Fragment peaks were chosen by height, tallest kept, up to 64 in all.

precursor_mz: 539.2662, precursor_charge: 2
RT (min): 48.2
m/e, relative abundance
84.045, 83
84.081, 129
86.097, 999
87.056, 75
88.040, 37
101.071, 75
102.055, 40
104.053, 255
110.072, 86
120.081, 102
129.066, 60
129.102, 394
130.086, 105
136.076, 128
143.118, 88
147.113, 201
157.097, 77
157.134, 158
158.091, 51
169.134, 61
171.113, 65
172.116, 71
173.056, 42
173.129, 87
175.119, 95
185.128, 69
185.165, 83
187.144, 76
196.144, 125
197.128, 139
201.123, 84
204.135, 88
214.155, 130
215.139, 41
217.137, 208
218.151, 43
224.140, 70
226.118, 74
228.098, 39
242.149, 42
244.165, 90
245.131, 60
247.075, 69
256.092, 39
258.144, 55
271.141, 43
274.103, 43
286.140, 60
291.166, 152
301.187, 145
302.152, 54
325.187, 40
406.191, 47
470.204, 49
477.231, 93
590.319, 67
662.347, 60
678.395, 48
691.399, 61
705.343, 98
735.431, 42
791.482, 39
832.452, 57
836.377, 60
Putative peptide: QIMDIADSGK
ID confidence: 99%
Precursor mass error: +0.6 ppm
Share of listed intensity explained: 50%
Cleavages seen: 8 of 9
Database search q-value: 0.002
Residues the ladder does not order: Q1-I2
What each peak is: 86.097 -> Imm-L/I, 129.102 -> y1-H2O, 104.053 -> Imm-M, 147.113 -> y1, 291.166 -> y3, 214.155 -> a2, 84.081 -> Imm-K-NH3, 130.086 -> y1-NH3, 705.343 -> y7, 477.231 -> y5, 204.135 -> y2, 84.045 -> Imm-Q-NH3, 101.071 -> a1, 224.140 -> b2-H2O, 590.319 -> y6, 836.377 -> y8, 470.204 -> b4-H2O, 406.191 -> y4, 274.103 -> int ADS, 242.149 -> b2, 256.092 -> int ADS-H2O, 88.040 -> Imm-D

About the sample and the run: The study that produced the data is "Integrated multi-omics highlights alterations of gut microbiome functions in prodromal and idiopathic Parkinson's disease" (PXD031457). Conditions of this sample: organism: human gut metagenome; material: feces. Digested with trypsin. The experiment used Q Exactive HF as its mass spectrometer.